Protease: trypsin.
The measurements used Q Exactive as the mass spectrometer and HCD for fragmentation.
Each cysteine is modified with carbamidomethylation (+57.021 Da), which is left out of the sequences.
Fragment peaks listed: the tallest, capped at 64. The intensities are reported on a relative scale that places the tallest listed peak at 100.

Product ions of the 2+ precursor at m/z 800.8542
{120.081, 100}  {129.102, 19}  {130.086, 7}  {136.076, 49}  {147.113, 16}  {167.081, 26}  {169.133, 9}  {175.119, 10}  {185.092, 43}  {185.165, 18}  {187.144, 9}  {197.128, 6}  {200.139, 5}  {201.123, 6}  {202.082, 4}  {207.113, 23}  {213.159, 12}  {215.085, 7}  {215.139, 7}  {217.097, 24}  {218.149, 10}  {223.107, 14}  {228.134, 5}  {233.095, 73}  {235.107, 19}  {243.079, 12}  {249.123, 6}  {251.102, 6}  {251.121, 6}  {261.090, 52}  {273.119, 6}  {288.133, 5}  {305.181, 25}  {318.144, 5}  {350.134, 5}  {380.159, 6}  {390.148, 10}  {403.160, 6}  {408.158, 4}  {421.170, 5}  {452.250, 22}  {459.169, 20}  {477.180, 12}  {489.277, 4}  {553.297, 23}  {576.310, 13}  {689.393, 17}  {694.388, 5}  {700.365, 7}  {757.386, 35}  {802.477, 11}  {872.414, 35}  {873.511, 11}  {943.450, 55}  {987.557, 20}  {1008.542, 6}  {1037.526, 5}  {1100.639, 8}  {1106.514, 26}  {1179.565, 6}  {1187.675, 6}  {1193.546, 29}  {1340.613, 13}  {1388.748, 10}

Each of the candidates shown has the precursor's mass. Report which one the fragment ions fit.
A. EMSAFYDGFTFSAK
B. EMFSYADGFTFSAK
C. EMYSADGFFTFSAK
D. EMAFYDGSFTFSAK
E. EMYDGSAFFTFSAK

B (EMFSYADGFTFSAK). b and y ion matches: 10 for A, 14 for B, 8 for C, 8 for D and 8 for E.

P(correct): 99%
Ion assignments:
* 120.081 = Imm-F
* 129.102 = y1-H2O
* 130.086 = y1-NH3
* 136.076 = Imm-Y
* 147.113 = y1
* 200.139 = y2-H2O
* 201.123 = y2-NH3
* 207.113 = int(FS-CO)
* 217.097 = int(FS-H2O)
* 218.149 = y2
* 223.107 = int(SY-CO)
* 233.095 = a2
* 235.107 = int(FS)
* 243.079 = b2-H2O
* 249.123 = int(FT)
* 251.102 = int(SY)
* 261.090 = b2
* 305.181 = y3
* 350.134 = int(YAD)
* 380.159 = a3
* 390.148 = b3-H2O
* 408.158 = b3
* 421.170 = int(DGFT)
* 452.250 = y4
* 477.180 = b4-H2O
* 553.297 = y5
* 700.365 = y6
* 757.386 = y7
* 872.414 = y8
* 943.450 = y9
* 1106.514 = y10
* 1193.546 = y11
* 1340.613 = y12